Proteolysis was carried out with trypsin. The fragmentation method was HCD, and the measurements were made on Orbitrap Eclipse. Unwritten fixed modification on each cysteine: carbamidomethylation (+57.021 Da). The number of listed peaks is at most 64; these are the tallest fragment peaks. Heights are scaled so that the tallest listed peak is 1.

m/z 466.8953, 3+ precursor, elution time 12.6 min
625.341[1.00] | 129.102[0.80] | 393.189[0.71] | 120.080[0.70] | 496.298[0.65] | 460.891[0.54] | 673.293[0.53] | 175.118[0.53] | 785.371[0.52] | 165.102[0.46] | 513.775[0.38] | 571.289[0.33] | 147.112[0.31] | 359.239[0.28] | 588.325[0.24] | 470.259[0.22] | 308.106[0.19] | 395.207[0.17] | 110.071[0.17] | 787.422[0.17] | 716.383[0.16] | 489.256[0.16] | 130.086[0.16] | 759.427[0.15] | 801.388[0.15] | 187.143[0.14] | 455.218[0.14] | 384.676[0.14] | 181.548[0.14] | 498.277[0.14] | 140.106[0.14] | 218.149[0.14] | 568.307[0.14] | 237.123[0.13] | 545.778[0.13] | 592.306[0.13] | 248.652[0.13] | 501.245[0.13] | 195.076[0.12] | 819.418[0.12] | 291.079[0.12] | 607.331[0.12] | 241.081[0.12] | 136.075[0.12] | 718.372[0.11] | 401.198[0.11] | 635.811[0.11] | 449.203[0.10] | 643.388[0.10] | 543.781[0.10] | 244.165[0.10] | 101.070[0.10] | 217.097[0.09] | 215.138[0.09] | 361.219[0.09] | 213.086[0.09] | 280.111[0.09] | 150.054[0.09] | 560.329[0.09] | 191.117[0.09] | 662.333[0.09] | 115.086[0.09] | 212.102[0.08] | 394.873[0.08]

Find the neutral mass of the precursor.
With 1.00728 as the proton mass, (m/z − 1.00728) × 3 = 1397.664 Da.

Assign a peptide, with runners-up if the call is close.
QEDSGLRDHSVR 99%

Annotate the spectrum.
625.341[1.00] [unknown] | 129.102[0.80] [unknown] | 393.189[0.71] [unknown] | 120.080[0.70] [unknown] | 496.298[0.65] [unknown] | 460.891[0.54] [precursor-H2O+++] | 673.293[0.53] [unknown] | 175.118[0.53] [y1+] | 785.371[0.52] [unknown] | 165.102[0.46] [unknown] | 513.775[0.38] [y9++] | 571.289[0.33] [y10++] | 147.112[0.31] [unknown] | 359.239[0.28] [unknown] | 588.325[0.24] [unknown] | 470.259[0.22] [y8++] | 308.106[0.19] [unknown] | 395.207[0.17] [unknown] | 110.071[0.17] [H immonium] | 787.422[0.17] [unknown] | 716.383[0.16] [unknown] | 489.256[0.16] [unknown] | 130.086[0.16] [unknown] | 759.427[0.15] [unknown] | 801.388[0.15] [unknown] | 187.143[0.14] [unknown] | 455.218[0.14] [unknown] | 384.676[0.14] [unknown] | 181.548[0.14] [unknown] | 498.277[0.14] [y4+] | 140.106[0.14] [unknown] | 218.149[0.14] [unknown] | 568.307[0.14] [unknown] | 237.123[0.13] [unknown] | 545.778[0.13] [unknown] | 592.306[0.13] [unknown] | 248.652[0.13] [unknown] | 501.245[0.13] [unknown] | 195.076[0.12] [unknown] | 819.418[0.12] [unknown] | 291.079[0.12] [unknown] | 607.331[0.12] [unknown] | 241.081[0.12] [b2-NH3+] | 136.075[0.12] [unknown] | 718.372[0.11] [unknown] | 401.198[0.11] [unknown] | 635.811[0.11] [y11++] | 449.203[0.10] [unknown] | 643.388[0.10] [unknown] | 543.781[0.10] [unknown] | 244.165[0.10] [unknown] | 101.070[0.10] [a1+] | 217.097[0.09] [unknown] | 215.138[0.09] [unknown] | 361.219[0.09] [y3+] | 213.086[0.09] [unknown] | 280.111[0.09] [unknown] | 150.054[0.09] [unknown] | 560.329[0.09] [unknown] | 191.117[0.09] [unknown] | 662.333[0.09] [unknown] | 115.086[0.09] [unknown] | 212.102[0.08] [unknown] | 394.873[0.08] [unknown]
Probably mixed in: RGGFAVQAK, charge 2, m/z 467.27; its peaks: y1+ 147.112, y2+ 218.149, b5+ 489.256, b6+ 588.325, b7+ 716.383, b8+ 787.422